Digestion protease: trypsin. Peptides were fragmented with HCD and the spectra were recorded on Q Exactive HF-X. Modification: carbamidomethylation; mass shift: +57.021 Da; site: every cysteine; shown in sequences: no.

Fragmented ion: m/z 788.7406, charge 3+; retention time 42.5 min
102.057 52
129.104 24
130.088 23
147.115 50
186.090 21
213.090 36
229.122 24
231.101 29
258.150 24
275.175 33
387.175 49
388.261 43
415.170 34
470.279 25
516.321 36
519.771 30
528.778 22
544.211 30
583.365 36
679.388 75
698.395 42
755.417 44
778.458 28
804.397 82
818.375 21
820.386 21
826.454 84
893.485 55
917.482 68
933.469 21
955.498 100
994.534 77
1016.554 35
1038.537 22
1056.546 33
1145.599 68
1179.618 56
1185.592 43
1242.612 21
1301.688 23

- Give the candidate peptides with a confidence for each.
  RIAEIDGAETEGQTDVYQLQK (99%)

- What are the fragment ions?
  147.115 y1
275.175 y2
388.261 y3
516.321 y4
679.388 y5
778.458 y6
893.485 y7
994.534 y8
1179.618 y10
470.279 b4
583.365 b5
698.395 b6
755.417 b7
826.454 b8
955.498 b9
1056.546 b10
528.778 b10(2+)
1185.592 b11
1242.612 b12
129.104 y1-H2O
130.088 y1-NH3
258.150 y2-NH3
1038.537 b10-H2O
519.771 b10-H2O(2+)
186.090 int. GQ
213.090 int. ET-H2O
229.122 int. ID
231.101 int. ET
102.057 immonium E
Likely interfering peptide: EM[+15.9949]GVEVISENEGLR, charge 2, m/z 789.38; its peaks: y7 804.397, y8 917.482, y9 1016.554, y10 1145.599, y12 1301.688